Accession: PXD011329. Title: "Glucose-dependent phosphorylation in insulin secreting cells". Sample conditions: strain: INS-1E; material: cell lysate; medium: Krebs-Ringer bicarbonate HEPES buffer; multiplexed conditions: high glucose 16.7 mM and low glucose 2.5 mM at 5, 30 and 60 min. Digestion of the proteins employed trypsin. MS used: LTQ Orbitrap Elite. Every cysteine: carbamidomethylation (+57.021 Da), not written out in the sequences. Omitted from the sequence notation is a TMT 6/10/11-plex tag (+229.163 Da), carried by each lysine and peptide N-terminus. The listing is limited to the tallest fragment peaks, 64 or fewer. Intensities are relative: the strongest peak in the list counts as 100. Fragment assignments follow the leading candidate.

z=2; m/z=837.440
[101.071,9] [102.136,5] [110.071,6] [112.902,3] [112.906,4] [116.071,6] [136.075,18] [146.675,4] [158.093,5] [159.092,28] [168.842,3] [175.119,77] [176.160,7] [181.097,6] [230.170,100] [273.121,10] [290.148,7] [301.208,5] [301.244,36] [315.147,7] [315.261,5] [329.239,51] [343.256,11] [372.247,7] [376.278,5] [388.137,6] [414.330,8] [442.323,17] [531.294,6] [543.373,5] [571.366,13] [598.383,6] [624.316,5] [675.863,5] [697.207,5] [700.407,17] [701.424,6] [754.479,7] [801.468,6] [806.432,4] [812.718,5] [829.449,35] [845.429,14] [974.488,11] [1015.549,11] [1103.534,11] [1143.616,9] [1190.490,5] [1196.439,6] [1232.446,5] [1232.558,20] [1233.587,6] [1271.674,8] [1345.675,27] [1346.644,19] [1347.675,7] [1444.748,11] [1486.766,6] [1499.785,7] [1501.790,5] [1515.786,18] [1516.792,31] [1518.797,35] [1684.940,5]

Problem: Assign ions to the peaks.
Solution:
| m/z | ion |
|---|---|
| 101.071 | Imm-Q |
| 158.093 | y1-NH3 |
| 159.092 | Imm-W |
| 175.119 | y1 |
| 230.170 | cleaved tag |
| 273.121 | y2-NH3 |
| 290.148 | y2 |
| 301.244 | a1 |
| 315.147 | internal WQ |
| 329.239 | b1 |
| 388.137 | internal EEE |
| 414.330 | a2 |
| 442.323 | b2 |
| 531.294 | y4 |
| 543.373 | a3 |
| 571.366 | b3 |
| 700.407 | b4 |
| 829.449 | b5 |
| 845.429 | y6 |
| 974.488 | y7 |
| 1015.549 | b6 |
| 1232.558 | y9 |
| 1499.785 | b10 |

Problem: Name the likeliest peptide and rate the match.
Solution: VIEEEWQQIDR (99%)

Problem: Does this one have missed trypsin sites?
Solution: No, none.

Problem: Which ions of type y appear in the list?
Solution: y1, y2, y4, y6, y7 and y9.

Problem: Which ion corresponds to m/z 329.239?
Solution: What appears at m/z 329.239 is b1, namely the first residue (V), charge 1+.